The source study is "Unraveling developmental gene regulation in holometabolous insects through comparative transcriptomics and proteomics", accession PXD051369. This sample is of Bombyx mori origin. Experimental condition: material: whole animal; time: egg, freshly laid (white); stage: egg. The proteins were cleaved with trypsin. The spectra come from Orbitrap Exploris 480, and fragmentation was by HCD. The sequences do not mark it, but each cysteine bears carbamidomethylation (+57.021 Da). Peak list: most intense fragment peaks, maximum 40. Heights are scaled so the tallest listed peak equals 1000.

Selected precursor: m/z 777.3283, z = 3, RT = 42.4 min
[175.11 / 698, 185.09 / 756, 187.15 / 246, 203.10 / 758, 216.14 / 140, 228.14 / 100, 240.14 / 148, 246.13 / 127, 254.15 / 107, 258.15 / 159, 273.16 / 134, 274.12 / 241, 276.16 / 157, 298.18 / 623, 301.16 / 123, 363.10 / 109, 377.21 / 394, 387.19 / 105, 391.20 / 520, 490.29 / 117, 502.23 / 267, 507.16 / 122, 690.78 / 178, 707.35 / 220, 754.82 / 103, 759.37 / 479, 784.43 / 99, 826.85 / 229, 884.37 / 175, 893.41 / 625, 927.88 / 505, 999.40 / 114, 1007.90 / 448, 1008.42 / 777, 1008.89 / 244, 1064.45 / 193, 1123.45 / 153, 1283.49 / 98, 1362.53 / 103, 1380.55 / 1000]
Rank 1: TTLCSDGSKPCDN[Deamidated]GEGCITEK
Est. probability: 98%
Modified residues: deamidation on N13
Molecular formula: C90H148N26O40S3
Monoisotopic mass: 2328.9508 Da
Explained intensity: 70%
Backbone bonds with an ion: 13 of 20
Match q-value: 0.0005
Order taken from the database: G7-S8, C11-N13, G14-E15, G16-C17, E20-K21
Fragment assignments: 175.11 = a2 | 185.09 = b2-H2O | 203.10 = b2 | 216.14 = internal-SK | 246.13 = internal-LC-CO | 258.15 = y2-H2O | 274.12 = internal-LC | 276.16 = y2 | 298.18 = b3-H2O | 363.10 = internal-CSD | 377.21 = y3 | 490.29 = y4 | 690.78 = y12++ | 707.35 = y6 | 754.82 = y13++ | 826.85 = y15++ | 884.37 = y16++ | 893.41 = y8 | 927.88 = y17++ | 999.40 = y18-NH3++ | 1007.90 = y18++ | 1064.45 = y19++ | 1283.49 = y11 | 1362.53 = y12-H2O | 1380.55 = y12